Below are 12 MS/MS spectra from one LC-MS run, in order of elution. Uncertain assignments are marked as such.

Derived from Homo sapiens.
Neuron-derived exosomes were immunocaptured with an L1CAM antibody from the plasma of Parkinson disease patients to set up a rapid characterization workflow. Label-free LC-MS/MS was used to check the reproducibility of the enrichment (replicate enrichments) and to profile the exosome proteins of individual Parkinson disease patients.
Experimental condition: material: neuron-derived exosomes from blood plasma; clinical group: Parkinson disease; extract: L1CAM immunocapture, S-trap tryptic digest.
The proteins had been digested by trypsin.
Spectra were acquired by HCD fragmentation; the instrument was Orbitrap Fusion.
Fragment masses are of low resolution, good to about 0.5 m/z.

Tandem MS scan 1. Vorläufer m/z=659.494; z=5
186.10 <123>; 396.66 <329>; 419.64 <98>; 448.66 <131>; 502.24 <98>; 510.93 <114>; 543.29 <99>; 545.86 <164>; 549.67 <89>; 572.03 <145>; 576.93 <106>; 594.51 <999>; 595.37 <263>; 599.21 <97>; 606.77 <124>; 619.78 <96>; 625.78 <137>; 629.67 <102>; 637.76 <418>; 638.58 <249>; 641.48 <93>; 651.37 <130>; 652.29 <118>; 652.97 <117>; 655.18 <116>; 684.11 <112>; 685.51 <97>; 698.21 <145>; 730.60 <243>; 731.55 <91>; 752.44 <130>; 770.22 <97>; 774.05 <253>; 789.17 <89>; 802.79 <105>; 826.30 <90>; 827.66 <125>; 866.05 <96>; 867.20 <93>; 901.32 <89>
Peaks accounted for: 502.24 is y10(2+) | 545.86 is y11(2+) +S | 637.76 is y13(2+) +SP | 802.79 is y17(2+) | 186.10 is b2 +GQ | 698.21 is b8 | 826.30 is b9 +Q | 594.51 is y6 or y12(2+)
Assignment: GQHSSGSGQSPGHGQRGSGSGQ(+0.98)SPSSGQHGTGFGR (confidence 0.40); or GQHSSGSGQSPGHGQ(+0.98)RGSGSGQSPSSGQHGTGFGR (confidence 0.15); or GQHSSGSGQSPGHGQRGSGSGQSPSSGQ(+0.98)HGTGFGR (confidence 0.10); or GQHSSGSGQ(+0.98)SPGHGQRGSGSGQSPSSGQHGTGFGR (confidence 0.05)
Localization is not certain.

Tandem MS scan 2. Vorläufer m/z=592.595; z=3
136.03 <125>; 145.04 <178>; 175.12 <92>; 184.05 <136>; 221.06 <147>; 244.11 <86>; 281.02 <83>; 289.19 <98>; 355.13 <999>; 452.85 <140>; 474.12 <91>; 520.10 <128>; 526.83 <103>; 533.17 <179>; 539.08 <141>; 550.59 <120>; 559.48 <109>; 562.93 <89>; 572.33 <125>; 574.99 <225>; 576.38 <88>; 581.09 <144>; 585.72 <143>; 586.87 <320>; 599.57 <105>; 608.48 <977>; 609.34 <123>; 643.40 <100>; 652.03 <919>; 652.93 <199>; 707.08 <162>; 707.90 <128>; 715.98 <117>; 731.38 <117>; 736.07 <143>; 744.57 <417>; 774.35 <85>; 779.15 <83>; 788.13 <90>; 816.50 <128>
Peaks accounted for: 175.12 is y1 +R | 731.38 is y7 | 608.48 is y12(2+) | 652.03 is y13(2+) +S | 715.98 is y14(2+) +Q | 744.57 is y15(2+) +G | 788.13 is y16(2+) +S | 816.50 is y17(2+) +G | 145.04 is b2 +GS | 289.19 is b4 +GS | 474.12 is b6 +GQ | 576.38 is y6-18 | 184.05 is b3-18 | 586.87 is precursor-18(3+)
Assignment: GSGSGQSPSS(+27.99)GQHGTGFGR (confidence 0.40); or GSGSGQSPS(+27.99)SGQHGTGFGR (confidence 0.40)
Localization is not certain.

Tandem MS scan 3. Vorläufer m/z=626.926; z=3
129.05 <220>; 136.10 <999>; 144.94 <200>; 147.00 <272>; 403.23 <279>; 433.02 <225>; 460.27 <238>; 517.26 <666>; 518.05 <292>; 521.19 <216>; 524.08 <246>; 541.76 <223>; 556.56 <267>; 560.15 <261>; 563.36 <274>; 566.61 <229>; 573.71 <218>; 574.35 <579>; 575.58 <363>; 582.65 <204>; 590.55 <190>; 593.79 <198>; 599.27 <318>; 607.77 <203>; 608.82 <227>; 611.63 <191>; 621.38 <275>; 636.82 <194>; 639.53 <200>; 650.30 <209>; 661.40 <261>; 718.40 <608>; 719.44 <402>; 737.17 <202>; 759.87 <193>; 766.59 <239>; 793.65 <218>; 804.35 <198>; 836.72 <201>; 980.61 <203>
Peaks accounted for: 403.23 is y5 | 460.27 is y6 +G | 517.26 is y7 +G | 574.35 is y8 +G | 661.40 is y9 +S | 718.40 is y10 +G | 541.76 is y14(2+) | 136.10 is imm(Y)
Assignment: GSGGSSYGSGGGSYGSGGGGGGGR (confidence 0.90)
Molecular formula: C72H107N27O33
Matched intensity: 34%
Backbone bonds with an ion: 7 of 23
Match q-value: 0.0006

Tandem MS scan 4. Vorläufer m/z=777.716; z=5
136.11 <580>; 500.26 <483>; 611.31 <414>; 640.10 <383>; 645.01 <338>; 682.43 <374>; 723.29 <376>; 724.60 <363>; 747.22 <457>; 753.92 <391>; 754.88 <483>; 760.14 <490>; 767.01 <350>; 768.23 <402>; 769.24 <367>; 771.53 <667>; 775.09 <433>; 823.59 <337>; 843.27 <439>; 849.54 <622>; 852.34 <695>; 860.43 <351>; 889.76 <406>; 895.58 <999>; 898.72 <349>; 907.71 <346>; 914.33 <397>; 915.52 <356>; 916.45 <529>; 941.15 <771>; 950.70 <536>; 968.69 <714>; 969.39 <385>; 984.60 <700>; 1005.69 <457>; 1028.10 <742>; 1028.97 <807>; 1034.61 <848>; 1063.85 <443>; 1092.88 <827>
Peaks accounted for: 500.26 is y4 | 1028.10 is y20(2+) | 611.31 is b7 | 823.59 is b18(2+) | 640.10 is b21(3+) +GQS | 771.53 is b25(3+) | 136.11 is imm(Y)
Assignment: HGSGSGQSSSYGQHGSGSGQSSGYSQHGSGSGQDGYSYCK (confidence 0.90)
Molecular formula: C155H222N52O65S
Matched intensity: 18%
Backbone bonds with an ion: 6 of 39
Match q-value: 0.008

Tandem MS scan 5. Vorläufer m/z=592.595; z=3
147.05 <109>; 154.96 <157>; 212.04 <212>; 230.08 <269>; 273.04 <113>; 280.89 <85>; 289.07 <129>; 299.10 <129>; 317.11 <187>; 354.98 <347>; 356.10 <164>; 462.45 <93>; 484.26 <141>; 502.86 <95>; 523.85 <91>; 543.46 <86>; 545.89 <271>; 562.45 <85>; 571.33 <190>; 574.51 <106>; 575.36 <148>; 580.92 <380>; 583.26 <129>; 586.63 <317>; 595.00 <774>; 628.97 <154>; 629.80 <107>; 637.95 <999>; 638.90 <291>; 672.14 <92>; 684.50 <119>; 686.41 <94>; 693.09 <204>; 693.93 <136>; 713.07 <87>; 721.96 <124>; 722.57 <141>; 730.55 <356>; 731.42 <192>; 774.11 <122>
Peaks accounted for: 545.89 is y11(2+) | 637.95 is y13(2+) +SP | 730.55 is y15(2+) +GQ | 774.11 is y16(2+) +S | 230.08 is b3 +(+27.99)-GSG | 317.11 is b4 +S | 686.41 is b8 | 154.96 is b2-18 | 212.04 is b3-18 | 299.10 is b4-18 | 484.26 is b6-18 | 586.63 is precursor-18(3+)
Assignment: (+27.99)-GSGSGQSPSSGQHGTGFGR (confidence 0.35)

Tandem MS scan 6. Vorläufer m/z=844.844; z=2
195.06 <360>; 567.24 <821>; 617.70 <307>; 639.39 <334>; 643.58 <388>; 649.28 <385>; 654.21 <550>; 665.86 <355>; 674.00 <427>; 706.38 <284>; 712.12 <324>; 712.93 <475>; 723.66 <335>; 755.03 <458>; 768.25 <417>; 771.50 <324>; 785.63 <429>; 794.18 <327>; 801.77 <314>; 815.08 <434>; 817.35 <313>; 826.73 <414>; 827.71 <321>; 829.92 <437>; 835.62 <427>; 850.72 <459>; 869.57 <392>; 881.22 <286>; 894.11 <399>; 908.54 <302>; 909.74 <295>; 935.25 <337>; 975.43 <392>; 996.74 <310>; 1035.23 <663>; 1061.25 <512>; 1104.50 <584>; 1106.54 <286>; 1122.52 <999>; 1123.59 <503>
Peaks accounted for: 567.24 is y6 | 654.21 is y7 +S | 817.35 is y8 +Y | 195.06 is b2 +HG | 1035.23 is b11 | 1122.52 is b12 +S | 835.62 is precursor-18(2+) | 1123.59 is b12+i
Assignment: HGSGSGQSSSYSPYGSGS (confidence 0.80)

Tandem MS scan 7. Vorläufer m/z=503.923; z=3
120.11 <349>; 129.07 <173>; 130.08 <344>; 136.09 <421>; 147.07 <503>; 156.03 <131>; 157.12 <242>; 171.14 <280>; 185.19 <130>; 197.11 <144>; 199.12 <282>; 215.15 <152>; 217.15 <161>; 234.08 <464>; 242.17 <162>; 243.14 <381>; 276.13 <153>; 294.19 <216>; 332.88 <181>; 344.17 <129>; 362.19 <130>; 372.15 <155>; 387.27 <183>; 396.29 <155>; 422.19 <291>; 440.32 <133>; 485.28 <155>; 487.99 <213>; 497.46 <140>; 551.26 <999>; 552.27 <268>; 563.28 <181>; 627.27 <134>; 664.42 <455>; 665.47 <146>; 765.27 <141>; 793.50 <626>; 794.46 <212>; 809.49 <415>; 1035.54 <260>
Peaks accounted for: 147.07 is y1 +Q | 234.08 is y2 +S | 362.19 is y3 +Q | 294.19 is b3 +HGV | 422.19 is b4 +Q | 551.26 is b5 +E | 664.42 is b6 +L | 332.88 is b6(2+) | 793.50 is b7 +E | 1035.54 is b9 +IE | 129.07 is y1-18 | 130.08 is y1-17 | 217.15 is y2-17 | 344.17 is y3-18 | 276.13 is b3-18 or b5(2+) | 552.27 is b5+i | 665.47 is b6+i | 794.46 is b7+i
Assignment: HGVQELEIELQSQ (confidence 0.99)
Molecular formula: C64H104N18O24
Matched intensity: 55%
Backbone bonds with an ion: 9 of 12
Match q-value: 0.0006

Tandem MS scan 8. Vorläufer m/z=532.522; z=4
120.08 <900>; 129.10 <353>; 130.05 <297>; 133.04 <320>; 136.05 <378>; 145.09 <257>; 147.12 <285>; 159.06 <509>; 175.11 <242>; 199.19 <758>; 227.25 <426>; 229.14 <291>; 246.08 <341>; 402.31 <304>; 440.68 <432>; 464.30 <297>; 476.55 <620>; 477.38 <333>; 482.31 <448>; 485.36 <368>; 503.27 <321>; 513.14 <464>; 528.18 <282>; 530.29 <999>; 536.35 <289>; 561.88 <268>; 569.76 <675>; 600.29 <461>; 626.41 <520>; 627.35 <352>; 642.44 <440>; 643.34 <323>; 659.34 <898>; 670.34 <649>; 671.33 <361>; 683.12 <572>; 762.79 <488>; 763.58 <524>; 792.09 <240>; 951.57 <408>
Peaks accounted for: 147.12 is y1 +K | 600.29 is y5 | 763.58 is y6 +Y | 569.76 is y9(2+) +NNF | 626.41 is y10(2+) +L | 683.12 is y11(2+) +L | 762.79 is y12(2+) +C(+57.02) | 145.09 is b2 +SG | 246.08 is b3 +T | 129.10 is y1-18 | 229.14 is b3-17 | 503.27 is y4 or b6 | 536.35 is y13-18(3+) or y13-17(3+) | 528.18 is precursor-18(4+) | 120.08 is imm(F) | 136.05 is imm(Y)
Assignment: SGTASVVC(+57.02)LLNNFYPREAK at M+1 (confidence 0.75)

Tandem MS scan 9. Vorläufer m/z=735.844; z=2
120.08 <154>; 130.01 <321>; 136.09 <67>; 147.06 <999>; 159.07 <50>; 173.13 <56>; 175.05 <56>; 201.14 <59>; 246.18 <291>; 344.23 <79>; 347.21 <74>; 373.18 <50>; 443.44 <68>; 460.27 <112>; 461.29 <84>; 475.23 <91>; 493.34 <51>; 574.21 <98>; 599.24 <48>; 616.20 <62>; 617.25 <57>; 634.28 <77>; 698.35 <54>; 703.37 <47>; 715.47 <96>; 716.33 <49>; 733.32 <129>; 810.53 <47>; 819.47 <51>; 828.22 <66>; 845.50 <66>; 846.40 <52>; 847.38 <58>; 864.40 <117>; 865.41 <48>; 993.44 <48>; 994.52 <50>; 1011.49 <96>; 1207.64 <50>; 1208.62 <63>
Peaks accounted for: 246.18 is y2 +VQ | 347.21 is y3 +T | 460.27 is y4 +L | 175.05 is b2 +SS | 634.28 is b6 | 733.32 is b7 +V | 864.40 is b8 +M | 1011.49 is b9 +F | 130.01 is y1-17 | 819.47 is y7-18 | 616.20 is b6-18 | 847.38 is b8-17 | 993.44 is b9-18 | 994.52 is b9-17 | 1207.64 is b11-18 | 1208.62 is b11-17 | 147.06 is y1 or a2 | 120.08 is imm(F) | 865.41 is b8+i
Assignment: SSSNEEVMFLTVQ (confidence 0.99)
Molecular formula: C62H99N15O24S
Matched intensity: 68%
Backbone bonds with an ion: 7 of 12
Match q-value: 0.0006

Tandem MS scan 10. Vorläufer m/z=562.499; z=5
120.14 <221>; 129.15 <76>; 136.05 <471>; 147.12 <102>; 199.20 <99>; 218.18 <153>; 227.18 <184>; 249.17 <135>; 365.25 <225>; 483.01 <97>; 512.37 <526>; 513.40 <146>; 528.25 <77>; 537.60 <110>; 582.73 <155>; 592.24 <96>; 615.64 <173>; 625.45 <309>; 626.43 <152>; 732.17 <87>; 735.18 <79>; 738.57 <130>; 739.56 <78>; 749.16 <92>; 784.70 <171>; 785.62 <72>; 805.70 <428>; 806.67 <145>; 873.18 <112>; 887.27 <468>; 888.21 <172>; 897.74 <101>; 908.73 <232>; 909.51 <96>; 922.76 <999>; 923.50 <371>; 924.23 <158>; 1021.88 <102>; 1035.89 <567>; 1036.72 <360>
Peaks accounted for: 147.12 is y1 +K | 218.18 is y2 +A | 365.25 is y3 +F | 512.37 is y4 +F | 625.45 is y5 +L | 738.57 is y6 +L | 483.01 is y8(2+) +PE | 732.17 is b11(2+) | 805.70 is b12(2+) +F | 537.60 is b12(3+) | 887.27 is b13(2+) +Y | 922.76 is b14(2+) +A | 615.64 is b14(3+) | 1035.89 is b16(2+) +PE | 129.15 is y1-18 | 249.17 is a2 | 120.14 is imm(F) | 136.05 is imm(Y) | 513.40 is y4+i | 626.43 is y5+i | 739.56 is y6+i
Assignment: YLYEIARRHPYFYAPELLFFAK at M+1 (confidence 0.40); or YLYEIAR(+0.98)RHPYFYAPELLFFAK (confidence 0.15); or YLYEIARR(+0.98)HPYFYAPELLFFAK (confidence 0.10)

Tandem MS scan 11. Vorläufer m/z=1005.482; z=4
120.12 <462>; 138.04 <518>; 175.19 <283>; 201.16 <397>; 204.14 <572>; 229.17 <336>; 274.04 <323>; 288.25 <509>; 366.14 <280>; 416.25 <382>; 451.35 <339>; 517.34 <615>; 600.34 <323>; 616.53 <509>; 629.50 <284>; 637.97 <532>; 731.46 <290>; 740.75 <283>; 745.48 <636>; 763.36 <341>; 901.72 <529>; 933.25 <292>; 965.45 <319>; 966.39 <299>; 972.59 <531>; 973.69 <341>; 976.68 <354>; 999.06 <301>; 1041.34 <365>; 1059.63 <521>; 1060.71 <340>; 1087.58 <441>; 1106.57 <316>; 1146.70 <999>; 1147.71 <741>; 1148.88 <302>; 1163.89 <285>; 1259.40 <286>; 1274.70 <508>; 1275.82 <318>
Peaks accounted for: 175.19 is y1 +R | 288.25 is y2 +L | 416.25 is y3 +Q | 517.34 is y4 +T | 616.53 is y5 +V | 745.48 is y6 +E | 901.72 is y7 +K(+27.99) | 451.35 is y7(2+) | 972.59 is y8 +A | 1059.63 is y9 +S | 1146.70 is y10 +S | 1274.70 is y11 +Q | 637.97 is y11(2+) | 229.17 is b2 +DI | 600.34 is b5 +ENQ | 763.36 is b6 +Y | 1259.40 is b22(2+) | 201.16 is a2 | 973.69 is y8+i | 1060.71 is y9+i | 1147.71 is y10+i | 1275.82 is y11+i
Assignment: DIENQYETQITQIEHEVSSSGQEVQSSAK(+27.99)EVTQLR (confidence 0.40)

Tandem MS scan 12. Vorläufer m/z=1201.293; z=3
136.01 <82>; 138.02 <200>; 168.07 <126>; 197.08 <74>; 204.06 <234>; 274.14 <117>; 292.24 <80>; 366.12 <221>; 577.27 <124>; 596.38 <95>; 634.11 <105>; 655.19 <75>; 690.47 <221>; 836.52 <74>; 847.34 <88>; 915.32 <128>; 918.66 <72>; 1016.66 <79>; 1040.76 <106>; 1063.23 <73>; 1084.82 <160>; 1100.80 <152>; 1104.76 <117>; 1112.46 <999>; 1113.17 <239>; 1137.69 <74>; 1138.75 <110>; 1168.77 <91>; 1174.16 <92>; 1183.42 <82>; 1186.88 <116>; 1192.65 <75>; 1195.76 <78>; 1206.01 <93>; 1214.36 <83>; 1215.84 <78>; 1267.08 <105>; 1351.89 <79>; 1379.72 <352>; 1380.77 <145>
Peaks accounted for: 1112.46 is y20(2+) | 1168.77 is y21(2+) +L | 1016.66 is b9 | 577.27 is b10(2+) +H | 634.11 is b11(2+) +L | 1379.72 is b12 +L | 690.47 is b12(2+) | 1100.80 is b20(2+) | 1214.36 is b22(2+) +LN | 1380.77 is b12+i
Assignment: S(+27.99)GNTFRPEVHLLPPPSEELALNELVTLTC(+57.02)LAR (confidence 0.15); or (+27.99)-SGNTFRPEVHLLPPPSEELALNELVTLTC(+57.02)LAR (confidence 0.10); or SGNT(+27.99)FRPEVHLLPPPSEELALNELVTLTC(+57.02)LAR (confidence 0.10)
Localization is not certain.